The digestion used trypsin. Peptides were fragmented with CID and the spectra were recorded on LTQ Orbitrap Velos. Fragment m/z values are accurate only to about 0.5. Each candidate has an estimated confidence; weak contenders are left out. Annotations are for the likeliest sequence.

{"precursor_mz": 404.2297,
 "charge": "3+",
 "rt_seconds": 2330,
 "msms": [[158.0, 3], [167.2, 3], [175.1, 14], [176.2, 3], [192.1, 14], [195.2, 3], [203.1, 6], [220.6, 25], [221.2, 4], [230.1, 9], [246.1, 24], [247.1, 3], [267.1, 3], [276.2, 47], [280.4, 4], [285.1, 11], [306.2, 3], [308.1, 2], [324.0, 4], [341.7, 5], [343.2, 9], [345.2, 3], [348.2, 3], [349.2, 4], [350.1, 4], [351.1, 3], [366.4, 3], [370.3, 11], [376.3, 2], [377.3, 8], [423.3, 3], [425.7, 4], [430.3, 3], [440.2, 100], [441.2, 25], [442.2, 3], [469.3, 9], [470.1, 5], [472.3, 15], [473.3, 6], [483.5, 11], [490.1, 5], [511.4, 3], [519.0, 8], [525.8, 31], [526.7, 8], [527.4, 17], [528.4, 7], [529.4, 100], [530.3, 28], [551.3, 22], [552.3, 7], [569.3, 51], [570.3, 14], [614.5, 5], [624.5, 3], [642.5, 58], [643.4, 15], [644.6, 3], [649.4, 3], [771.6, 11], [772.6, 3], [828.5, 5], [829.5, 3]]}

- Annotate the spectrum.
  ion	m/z
y1+ +R	175.1
y2+ +A	246.1
y3++ +H	192.1
y4+ +G	440.2
y4++	220.6
y5+ +E	569.3
y5++	285.1
y6++ +L	341.7
y7++ +G	370.3
b1+ +(tmt)-I	343.2
b2+ +E	472.3
b3+ +G	529.4
b4+ +L	642.5
b5+ +E	771.6
b6+ +G	828.5
b7++ +H	483.5
b8++ +A	519.0
y4-NH3+	423.3
y5-H2O+	551.3
y5-H2O++	276.2
b3-H2O+	511.4
b4-H2O+	624.5
y4+ isotope	441.2
b2+ isotope	473.3
b3+ isotope	530.3
y5+ isotope	570.3
b4+ isotope	643.4
b5+ isotope	772.6
b6+ isotope	829.5

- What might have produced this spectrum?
  (tmt)-IEGLEGHAR - secure

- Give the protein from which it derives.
  Histidinol dehydrogenase (PECAL_1P14150, A0A8J2S6Y6), residues 415 to 423.

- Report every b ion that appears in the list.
  b1, b2, b3, b4, b5, b6, b7 and b8.